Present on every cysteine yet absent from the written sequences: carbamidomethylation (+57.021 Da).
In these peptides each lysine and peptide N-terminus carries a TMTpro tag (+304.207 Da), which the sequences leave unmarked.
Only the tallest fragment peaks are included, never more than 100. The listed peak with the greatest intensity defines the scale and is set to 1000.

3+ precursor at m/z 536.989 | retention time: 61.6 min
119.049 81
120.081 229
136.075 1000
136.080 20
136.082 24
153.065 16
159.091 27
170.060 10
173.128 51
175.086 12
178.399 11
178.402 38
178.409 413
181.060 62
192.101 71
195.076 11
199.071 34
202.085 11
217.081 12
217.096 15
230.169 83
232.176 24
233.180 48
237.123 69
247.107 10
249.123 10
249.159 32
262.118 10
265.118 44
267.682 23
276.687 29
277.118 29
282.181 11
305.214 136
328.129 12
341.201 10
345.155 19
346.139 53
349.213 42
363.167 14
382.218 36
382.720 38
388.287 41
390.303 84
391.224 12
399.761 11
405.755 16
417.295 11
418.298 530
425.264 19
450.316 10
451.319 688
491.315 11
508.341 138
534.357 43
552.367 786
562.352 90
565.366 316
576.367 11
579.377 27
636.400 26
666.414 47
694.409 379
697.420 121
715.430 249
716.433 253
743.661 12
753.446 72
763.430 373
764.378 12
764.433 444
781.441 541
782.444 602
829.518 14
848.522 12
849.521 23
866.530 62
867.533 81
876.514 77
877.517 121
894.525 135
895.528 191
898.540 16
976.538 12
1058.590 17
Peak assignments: 451.319 y1, 552.367 y2, 276.687 y2 2+, 715.430 y3, 418.298 b1, 565.366 b2, 694.409 b3, 781.441 b4, 894.525 b5, 534.357 y2-H2O, 267.682 y2-H2O 2+, 697.420 y3-H2O, 349.213 y3-H2O 2+, 405.755 y4-H2O 2+, 763.430 b4-H2O, 876.514 b5-H2O, 390.303 a1, 666.414 a3, 753.446 a4, 866.530 a5, 199.071 ES-H2O internal, 217.081 ES internal, 237.123 YT-CO internal, 247.107 YT-H2O internal, 249.123 FE-CO internal, 265.118 YT internal, 277.118 FE internal, 120.081 imm(F), 136.075 imm(Y), 305.214 whole tag
ID: LFESLYTK
Reliability: 0.99
Calculated monoisotopic mass: 1607.9420 Da | From protein: RNA-binding protein 27 (RBM27, Q9P2N5) | Organism: Homo sapiens

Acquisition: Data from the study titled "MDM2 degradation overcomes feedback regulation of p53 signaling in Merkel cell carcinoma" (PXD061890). Sample source (organism): Homo sapiens. Cleavage enzyme: trypsin. Which instrument and fragmentation? Orbitrap Fusion Lumos and HCD.